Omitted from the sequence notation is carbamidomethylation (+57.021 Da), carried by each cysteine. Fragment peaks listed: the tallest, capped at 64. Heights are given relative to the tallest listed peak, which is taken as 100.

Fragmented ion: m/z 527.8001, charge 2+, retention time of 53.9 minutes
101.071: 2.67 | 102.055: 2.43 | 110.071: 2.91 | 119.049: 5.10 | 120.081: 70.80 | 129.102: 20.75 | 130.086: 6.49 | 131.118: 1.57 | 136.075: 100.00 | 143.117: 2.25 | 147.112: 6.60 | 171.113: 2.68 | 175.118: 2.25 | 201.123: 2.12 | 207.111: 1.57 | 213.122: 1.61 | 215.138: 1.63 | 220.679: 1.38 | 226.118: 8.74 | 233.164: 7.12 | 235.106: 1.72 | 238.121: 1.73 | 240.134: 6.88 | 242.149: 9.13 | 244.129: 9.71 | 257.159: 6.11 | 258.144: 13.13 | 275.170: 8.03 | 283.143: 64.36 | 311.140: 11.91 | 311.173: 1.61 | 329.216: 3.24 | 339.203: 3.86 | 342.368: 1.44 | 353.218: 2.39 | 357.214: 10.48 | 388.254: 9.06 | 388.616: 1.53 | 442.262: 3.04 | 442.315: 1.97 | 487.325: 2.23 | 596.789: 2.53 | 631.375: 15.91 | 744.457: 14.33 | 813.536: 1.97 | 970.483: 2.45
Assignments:
m/z 136.075: imm(Y)
m/z 120.081: imm(F)
m/z 283.143: a2
m/z 129.102: y1-H2O
m/z 631.375: y6
m/z 744.457: y7
m/z 258.144: y2-NH3
m/z 311.140: b2
m/z 357.214: int. IGSV
m/z 244.129: int. GSV
m/z 242.149: int. LQ
m/z 388.254: y3
m/z 226.118: int. GSV-H2O
m/z 275.170: y2
m/z 147.112: y1
m/z 130.086: y1-NH3
m/z 257.159: y2-H2O
m/z 171.113: int. IG
m/z 101.071: imm(Q)
m/z 143.117: int. IG-CO
m/z 487.325: y4
Ranking:
1. YFIGSVLQK [confident]
PTMs: none
Molecular formula: C51H79N11O13
Error: -0.2 ppm
Bond coverage: 6 of 8
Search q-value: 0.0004
Precursor neutral mass: 1053.586 Da

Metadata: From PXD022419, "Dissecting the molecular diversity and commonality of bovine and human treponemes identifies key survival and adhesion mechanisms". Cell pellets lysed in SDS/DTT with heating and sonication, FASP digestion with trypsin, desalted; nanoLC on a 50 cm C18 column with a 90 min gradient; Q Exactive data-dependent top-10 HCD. The sample: material: cell pellet. Proteins were cut into peptides with trypsin. What were the spectra measured on? Q Exactive.